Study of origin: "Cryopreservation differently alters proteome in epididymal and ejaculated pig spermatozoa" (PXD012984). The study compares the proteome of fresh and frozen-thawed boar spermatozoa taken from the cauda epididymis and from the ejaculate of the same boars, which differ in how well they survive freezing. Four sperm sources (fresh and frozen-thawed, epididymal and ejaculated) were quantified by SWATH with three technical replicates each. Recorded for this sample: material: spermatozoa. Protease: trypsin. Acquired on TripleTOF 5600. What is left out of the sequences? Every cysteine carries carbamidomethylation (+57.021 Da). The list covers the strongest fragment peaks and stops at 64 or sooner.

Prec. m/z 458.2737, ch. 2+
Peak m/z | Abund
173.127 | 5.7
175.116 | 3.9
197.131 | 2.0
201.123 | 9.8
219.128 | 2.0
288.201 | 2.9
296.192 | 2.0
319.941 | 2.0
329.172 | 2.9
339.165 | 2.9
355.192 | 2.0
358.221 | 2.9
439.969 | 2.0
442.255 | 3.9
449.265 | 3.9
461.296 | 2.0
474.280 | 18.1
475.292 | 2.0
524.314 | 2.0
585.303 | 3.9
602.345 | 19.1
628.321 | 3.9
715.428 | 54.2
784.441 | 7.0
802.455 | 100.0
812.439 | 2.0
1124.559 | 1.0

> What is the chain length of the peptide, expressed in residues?
Residues: 7.

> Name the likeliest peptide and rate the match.
ISLQWIR
Estimated confidence: 0.99

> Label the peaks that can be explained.
173.127	a2
175.116	y1
201.123	b2
288.201	y2
296.192	b3-H2O
358.221	y5^2
449.265	prec-H2O^2
474.280	y3
602.345	y4
715.428	y5
784.441	y6-H2O
802.455	y6

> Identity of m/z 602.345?
m/z 602.345 = y4; the last 4 residues (QWIR), charge 1+.